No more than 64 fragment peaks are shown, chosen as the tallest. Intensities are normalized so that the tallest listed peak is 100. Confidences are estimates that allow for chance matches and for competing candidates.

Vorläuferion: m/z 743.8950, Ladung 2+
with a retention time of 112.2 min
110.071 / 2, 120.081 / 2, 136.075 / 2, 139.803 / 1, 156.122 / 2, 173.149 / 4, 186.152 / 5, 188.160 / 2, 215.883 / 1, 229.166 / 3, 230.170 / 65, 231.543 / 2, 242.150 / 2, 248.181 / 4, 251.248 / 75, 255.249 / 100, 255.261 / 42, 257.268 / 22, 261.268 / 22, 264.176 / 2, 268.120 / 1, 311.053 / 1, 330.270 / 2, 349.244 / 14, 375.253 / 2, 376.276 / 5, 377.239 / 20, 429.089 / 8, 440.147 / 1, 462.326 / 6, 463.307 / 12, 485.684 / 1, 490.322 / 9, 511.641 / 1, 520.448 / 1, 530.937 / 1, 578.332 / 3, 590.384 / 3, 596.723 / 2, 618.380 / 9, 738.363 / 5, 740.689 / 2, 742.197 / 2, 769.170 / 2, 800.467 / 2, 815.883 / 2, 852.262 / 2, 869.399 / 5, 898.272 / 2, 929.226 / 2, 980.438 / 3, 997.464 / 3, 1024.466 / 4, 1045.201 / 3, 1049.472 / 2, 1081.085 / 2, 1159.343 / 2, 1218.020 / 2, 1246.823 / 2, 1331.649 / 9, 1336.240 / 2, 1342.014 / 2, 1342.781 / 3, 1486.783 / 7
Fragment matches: {"376.28": "y1 +K[TMT6plex]", "463.31": "y2 +S", "578.33": "y3 +D", "738.36": "y4 +C[Carbamidomethyl]", "869.40": "y5 +M", "997.46": "y6 +Q", "377.24": "b1 +[TMT6plex]-F", "490.32": "b2 +L", "618.38": "b3 +Q", "980.44": "y6-NH3", "349.24": "a1", "462.33": "a2", "590.38": "a3", "1486.78": "p", "120.08": "Imm-F", "230.17": "cleaved tag"}
Peptide call: [TMT6plex]-FLQMC[Carbamidomethyl]DSK[TMT6plex] - near certain
Modified residues: a TMT 6/10/11-plex tag on the N-terminus, carbamidomethylation on C5 and a TMT 6/10/11-plex tag on K8; Molecular formula: C59[13C]8H109N13[15N]2O18S2; Calculated mass: 1485.7726 Da; Error: +1.9 ppm; Backbone bonds with an ion: 7 of 7; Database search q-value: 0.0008; Stretches of unproven order: none

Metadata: Sample organism: Cyprinodon variegatus. Sample details: run type: fraction series; material: liver; sex: male; TMT mix: 5 ethinyl estradiol 100 ng/L pools and 5 solvent control (DMSO) pools; time: 7 days exposure. Enzyme used for proteolysis: trypsin. Tandem mass spectra were obtained on LTQ Orbitrap Elite.